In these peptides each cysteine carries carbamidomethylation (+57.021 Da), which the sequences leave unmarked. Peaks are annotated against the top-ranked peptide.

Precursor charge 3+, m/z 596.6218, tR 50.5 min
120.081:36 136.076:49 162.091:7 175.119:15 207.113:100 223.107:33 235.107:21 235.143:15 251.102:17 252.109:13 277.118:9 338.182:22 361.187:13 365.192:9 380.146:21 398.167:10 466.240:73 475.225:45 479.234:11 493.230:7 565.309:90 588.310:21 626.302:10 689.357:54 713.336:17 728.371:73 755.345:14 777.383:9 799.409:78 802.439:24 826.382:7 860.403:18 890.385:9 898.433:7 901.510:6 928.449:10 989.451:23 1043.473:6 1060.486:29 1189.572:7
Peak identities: 120.08 is imm(F); 136.08 is imm(Y); 175.12 is y1; 207.11 is a2; 235.11 is b2; 252.11 is internal GGH; 277.12 is internal FE; 338.18 is y2; 365.19 is internal HLN; 466.24 is y3; 565.31 is y4; 713.34 is b7; 728.37 is y5; 777.38 is y13++; 799.41 is y6; 860.40 is b8; 928.45 is y7; 989.45 is b9; 1060.49 is b10; 1189.57 is y9
Putative peptide: SFGGHLNFEAYVQYR
ID confidence: almost certain, 99%
Mods: none
Formula: C83H114N22O23
Precursor mass error: +0.5 ppm
Share of listed intensity explained: 68%
From protein: A-kinase anchor protein 17A (AKAP17A, Q02040)
Measured neutral mass: 1786.844 Da
Order not fixed by the main ion series: S1-F2, G3-L6

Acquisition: In terms of species, the sample is from Homo sapiens. Peptides were fragmented with HCD.